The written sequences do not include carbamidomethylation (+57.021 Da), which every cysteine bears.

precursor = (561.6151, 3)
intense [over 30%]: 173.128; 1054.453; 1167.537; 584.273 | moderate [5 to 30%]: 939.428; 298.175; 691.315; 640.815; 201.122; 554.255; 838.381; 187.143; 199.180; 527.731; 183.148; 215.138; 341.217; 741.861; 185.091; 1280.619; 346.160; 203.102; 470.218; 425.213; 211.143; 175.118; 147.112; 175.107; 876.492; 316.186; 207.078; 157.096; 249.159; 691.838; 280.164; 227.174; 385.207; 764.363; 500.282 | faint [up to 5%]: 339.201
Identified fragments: 175.12 = y1 +R | 425.21 = y3 +YS | 554.26 = y4 +Q[Deamidated] | 691.32 = y5 +H | 346.16 = y5 2+ | 838.38 = y6 +F | 939.43 = y7 +T | 470.22 = y7 2+ | 1054.45 = y8 +D | 527.73 = y8 2+ | 1167.54 = y9 +I | 584.27 = y9 2+ | 1280.62 = y10 +I | 640.82 = y10 2+ | 741.86 = y12 2+ +TT | 201.12 = b2 +SI | 385.21 = b4-H2O | 173.13 = a2 | 175.11 = int TT-CO | 185.09 = int TT-H2O | 187.14 = int IT-CO | 199.18 = int II-CO | 203.10 = int TT | 215.14 = int IT | 227.17 = int II | 298.18 = int ITT-H2O | 316.19 = int ITT
Best candidate: SITTIIDTFHQ[Deamidated]YSR
Est. probability: 0.99
Theoretical neutral mass: 1681.8312 Da
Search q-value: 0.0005
Taxon: Mus musculus
Precursor neutral mass: 1681.823 Da
Stretches of unproven order: S1-I2, Y12-S13

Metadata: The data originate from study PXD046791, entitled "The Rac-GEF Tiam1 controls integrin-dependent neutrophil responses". The sample comes from Mus musculus. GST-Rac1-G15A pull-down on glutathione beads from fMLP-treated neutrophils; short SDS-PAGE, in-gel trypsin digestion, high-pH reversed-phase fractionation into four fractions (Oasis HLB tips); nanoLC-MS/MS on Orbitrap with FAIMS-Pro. Sample conditions: material: neutrophils; treatment: fMLP; bait GST-Rac1-G15A; extract: GST-Rac1-G15A pull-down, high-pH reversed-phase fractions. Cleavage enzyme: trypsin. Instrument: Orbitrap Fusion Lumos; fragmentation: HCD.